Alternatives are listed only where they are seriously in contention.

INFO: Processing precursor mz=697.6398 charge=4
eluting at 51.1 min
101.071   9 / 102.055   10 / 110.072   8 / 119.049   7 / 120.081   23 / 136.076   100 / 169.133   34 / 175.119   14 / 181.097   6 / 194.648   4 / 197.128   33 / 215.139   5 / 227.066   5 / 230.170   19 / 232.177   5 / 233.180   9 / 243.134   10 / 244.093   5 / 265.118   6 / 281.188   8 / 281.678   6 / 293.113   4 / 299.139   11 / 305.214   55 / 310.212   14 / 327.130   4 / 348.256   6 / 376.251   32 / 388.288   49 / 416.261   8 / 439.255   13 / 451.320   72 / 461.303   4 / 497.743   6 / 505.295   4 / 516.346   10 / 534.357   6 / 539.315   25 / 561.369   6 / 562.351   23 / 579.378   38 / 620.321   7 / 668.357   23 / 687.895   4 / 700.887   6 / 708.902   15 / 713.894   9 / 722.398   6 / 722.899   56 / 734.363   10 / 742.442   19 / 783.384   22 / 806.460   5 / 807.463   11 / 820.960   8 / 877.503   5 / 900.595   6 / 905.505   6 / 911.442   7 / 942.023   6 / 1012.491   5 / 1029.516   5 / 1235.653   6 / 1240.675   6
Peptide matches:
1) [TMTpro]-AYEDQTK[TMTpro]PVLEYYQK[TMTpro]: confident, 99%
Molecular formula: C110[13C]21H202N22[15N]6O37; Calculated mass: 2786.5312 Da; Matched intensity: 71%; Bond coverage: 13 of 14; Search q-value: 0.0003; Protein's organism: Homo sapiens; Observed mass: 2786.530 Da; Order taken from the database: P8-V9
Fragment annotation: {"451.320": "y1 +K[TMTpro]", "579.378": "y2 +Q", "742.442": "y3 +Y", "905.505": "y4 +Y", "376.251": "b1 +[TMTpro]-A", "539.315": "b2 +Y", "668.357": "b3 +E", "783.384": "b4 +D", "911.442": "b5 +Q", "1012.491": "b6 +T", "722.899": "b7^2 +K[TMTpro]", "820.960": "b9^2 +PV", "877.503": "b10^2 +L", "942.023": "b11^2 +E", "561.369": "y2-H2O", "562.351": "y2-NH3", "281.678": "y2-NH3^2", "713.894": "b7-H2O^2", "348.256": "a1", "169.133": "internal PV-CO", "197.128": "internal PV", "215.139": "internal LE-CO", "243.134": "internal LE", "244.093": "internal DQ", "265.118": "internal YE-CO", "293.113": "internal YE", "310.212": "internal PVL", "439.255": "internal PVLE", "516.346": "internal TK[TMTpro]-H2O", "534.357": "internal TK[TMTpro]", "101.071": "Imm-Q", "102.055": "Imm-E", "136.076": "Imm-Y", "305.214": "tag ion"}

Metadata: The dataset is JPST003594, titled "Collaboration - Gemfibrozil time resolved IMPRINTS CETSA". Source organism: Homo sapiens. Digestion: trypsin. MS2 spectra: HCD, acquired on Q Exactive.